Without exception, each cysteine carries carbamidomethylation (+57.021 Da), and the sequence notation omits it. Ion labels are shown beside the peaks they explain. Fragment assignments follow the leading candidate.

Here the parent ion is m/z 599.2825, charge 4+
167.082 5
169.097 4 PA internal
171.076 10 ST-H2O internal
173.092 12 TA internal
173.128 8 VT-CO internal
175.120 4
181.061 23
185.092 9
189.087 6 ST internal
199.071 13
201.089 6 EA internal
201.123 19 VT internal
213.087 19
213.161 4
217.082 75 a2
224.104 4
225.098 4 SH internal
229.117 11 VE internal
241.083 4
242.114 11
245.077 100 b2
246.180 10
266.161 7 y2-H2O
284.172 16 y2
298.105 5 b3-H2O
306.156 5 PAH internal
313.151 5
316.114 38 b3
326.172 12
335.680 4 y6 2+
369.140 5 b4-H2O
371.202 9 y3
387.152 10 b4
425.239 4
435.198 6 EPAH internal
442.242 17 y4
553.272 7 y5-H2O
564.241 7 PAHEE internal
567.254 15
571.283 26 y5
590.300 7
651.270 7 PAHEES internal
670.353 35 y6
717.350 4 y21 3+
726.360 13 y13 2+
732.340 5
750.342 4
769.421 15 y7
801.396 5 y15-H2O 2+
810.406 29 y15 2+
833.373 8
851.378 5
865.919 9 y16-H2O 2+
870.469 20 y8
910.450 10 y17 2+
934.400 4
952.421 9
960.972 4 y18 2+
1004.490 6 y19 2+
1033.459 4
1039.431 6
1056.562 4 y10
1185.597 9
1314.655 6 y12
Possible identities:
- DEAASTAEPAHEESVTVVEASHK: near certain
Calculated mass: 2393.0983 Da
Mass error: +1.1 ppm
Bonds covered: 16 of 22
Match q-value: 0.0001
Protein match: 32 kDa GBP (lec-2, Q20684)
Protein positions: 771-793
Taxon: Caenorhabditis elegans
Observed mass: 2393.101 Da
Residues the ladder does not order: D1-E2, A7-E8, P9-A10, S14-V15, H22-K23

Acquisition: Species listed for the study: Caenorhabditis elegans and Homo sapiens. The peptides come from proteins digested with trypsin. Setup: Q Exactive HF, HCD.